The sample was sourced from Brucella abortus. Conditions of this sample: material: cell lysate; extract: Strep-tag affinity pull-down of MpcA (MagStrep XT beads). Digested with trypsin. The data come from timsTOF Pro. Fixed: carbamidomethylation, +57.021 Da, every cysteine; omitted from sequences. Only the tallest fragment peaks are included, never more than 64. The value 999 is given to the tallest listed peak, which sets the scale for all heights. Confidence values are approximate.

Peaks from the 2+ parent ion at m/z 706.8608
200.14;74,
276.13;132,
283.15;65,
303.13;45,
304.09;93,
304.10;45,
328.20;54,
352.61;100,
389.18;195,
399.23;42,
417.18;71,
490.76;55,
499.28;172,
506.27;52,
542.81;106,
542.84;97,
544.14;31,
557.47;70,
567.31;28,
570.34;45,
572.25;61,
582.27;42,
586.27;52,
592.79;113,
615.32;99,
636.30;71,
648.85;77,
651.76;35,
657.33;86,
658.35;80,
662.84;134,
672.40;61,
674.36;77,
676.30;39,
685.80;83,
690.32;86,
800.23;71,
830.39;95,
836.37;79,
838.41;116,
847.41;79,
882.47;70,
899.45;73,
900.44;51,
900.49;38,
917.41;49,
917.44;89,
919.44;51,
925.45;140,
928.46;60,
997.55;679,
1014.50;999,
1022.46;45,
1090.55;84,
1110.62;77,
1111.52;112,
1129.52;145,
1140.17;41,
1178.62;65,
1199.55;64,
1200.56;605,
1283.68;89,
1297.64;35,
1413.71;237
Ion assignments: b4 (399.23); b6 (567.31); y5-NH3 (572.25); y13++ (657.33); y9-H2O (899.45); y9 (917.44); y10 (1014.50); y11-H2O (1111.52); y11 (1129.52); y12 (1200.56)
Candidate sequences:
#1 VLADPAGTVHSFQA (0.90)
Modifications: none | Molecular formula: C63H97N17O20 | Share of listed intensity explained: 32% | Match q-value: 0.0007 | Protein: UPF0173 metal-dependent hydrolase BruAb2_0628 (BruAb2_0628, Q577Z5) | Precursor neutral mass: 1411.707 Da